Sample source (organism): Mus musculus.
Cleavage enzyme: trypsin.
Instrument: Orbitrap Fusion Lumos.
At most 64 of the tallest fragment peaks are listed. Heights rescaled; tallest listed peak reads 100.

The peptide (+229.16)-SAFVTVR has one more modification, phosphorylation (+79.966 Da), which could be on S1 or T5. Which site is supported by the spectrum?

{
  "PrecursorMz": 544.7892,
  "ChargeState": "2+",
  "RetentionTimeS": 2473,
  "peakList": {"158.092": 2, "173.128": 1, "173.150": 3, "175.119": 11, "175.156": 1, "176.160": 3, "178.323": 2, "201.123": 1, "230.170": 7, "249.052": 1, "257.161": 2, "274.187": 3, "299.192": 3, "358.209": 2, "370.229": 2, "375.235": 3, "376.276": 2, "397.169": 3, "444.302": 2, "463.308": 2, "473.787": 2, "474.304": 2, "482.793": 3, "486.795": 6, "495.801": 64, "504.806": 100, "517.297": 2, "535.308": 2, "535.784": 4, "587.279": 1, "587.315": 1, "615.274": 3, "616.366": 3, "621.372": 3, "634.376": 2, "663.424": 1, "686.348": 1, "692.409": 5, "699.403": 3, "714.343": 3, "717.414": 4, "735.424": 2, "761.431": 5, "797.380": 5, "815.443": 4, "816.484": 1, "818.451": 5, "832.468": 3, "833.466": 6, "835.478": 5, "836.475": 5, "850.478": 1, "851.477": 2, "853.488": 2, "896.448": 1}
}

Localization to S1 is in line with y3+ at 375.235, b3+ at 615.274 and y6+ at 692.409; localization to T5 is not. Result: site S1, (+229.16)-S(+79.97)AFVTVR.

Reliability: 99%
Marked peaks: y1-NH3+ (158.092), int VT-CO (173.128), y1+ (175.119), int VT (201.123), intact tag (230.170), y2-NH3+ (257.161), y2+ (274.187), y3-NH3+ (358.209), b2-H3PO4+ (370.229), y3+ (375.235), b1+ (397.169), y4+ (474.304), precursor-H3PO4++ (495.801), b3-H3PO4+ (517.297), precursor-H2O++ (535.784), a3+ (587.279), b3+ (615.274), b4-H3PO4+ (616.366), y5+ (621.372), a4+ (686.348), y6+ (692.409), b4+ (714.343), b5-H3PO4+ (717.414), b5-H2O+ (797.380), b6-H3PO4+ (816.484), b6-H2O+ (896.448)